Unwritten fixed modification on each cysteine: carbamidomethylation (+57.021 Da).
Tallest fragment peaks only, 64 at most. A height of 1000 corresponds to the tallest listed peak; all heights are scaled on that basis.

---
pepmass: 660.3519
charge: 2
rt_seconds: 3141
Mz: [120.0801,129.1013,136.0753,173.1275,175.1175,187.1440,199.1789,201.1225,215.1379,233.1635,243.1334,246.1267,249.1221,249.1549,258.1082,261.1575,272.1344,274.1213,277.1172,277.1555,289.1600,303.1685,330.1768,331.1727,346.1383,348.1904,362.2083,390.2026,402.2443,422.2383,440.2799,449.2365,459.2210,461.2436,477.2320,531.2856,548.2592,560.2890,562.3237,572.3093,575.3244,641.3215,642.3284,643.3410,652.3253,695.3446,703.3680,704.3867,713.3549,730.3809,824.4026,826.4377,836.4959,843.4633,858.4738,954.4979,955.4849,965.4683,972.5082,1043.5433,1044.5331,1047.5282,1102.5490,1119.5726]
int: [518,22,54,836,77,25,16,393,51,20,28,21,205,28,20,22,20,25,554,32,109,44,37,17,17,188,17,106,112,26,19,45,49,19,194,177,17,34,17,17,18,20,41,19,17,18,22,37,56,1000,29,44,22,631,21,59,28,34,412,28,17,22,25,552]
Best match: SIFEIAQELNR - 99%
Mods: none
Calculated mass: 1318.6881 Da
Precursor mass error: +0.9 ppm
Matched intensity: 90%
Backbone bonds with an ion: 9 of 10
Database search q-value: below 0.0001
From protein: Lipoamide acyltransferase component of branched-chain alpha-keto acid dehydrogenase complex, mitochondrial (dbt-1, Q23571)
Position in protein: 332-342
Taxon: Caenorhabditis elegans
Neutral mass: 1318.689 Da
Order taken from the database: S1-I2
Assignments: y6 = 730.38; a2 = 173.13; y7 = 843.46; int(FE) = 277.12; y9 = 1119.57; imm. F = 120.08; y8 = 972.51; b2 = 201.12; int(FE-CO) = 249.12; b4 = 477.23; b3 = 348.19; y4 = 531.29; y3 = 402.24; y2 = 289.16; int(IFE) = 390.20; y1 = 175.12; y8-H2O = 954.50; y6-NH3 = 713.35; int(EI-CO) = 215.14; b4-H2O = 459.22; a4 = 449.24; y7-NH3 = 826.44; y5^2 = 330.18; y9^2 = 560.29; y8-NH3 = 955.48; int(EI) = 243.13; y7^2 = 422.24; y9-NH3 = 1102.55; int(IF) = 261.16; int(QE) = 258.11; int(IF-CO) = 233.16; y2-NH3 = 272.13; b6-H2O = 643.34; b5-H2O = 572.31

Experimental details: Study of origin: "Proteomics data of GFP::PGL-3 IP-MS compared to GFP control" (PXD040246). The sample is from Caenorhabditis elegans. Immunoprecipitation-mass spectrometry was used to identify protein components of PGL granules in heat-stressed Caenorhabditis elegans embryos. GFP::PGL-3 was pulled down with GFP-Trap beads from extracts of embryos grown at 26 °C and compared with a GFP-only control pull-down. Recorded for this sample: material: embryos; treatment: heat stress (26 °C); extract: GFP-Trap immunoprecipitation. The peptides come from proteins digested with trypsin. Recorded with HCD fragmentation (instrument: Orbitrap Exploris 480).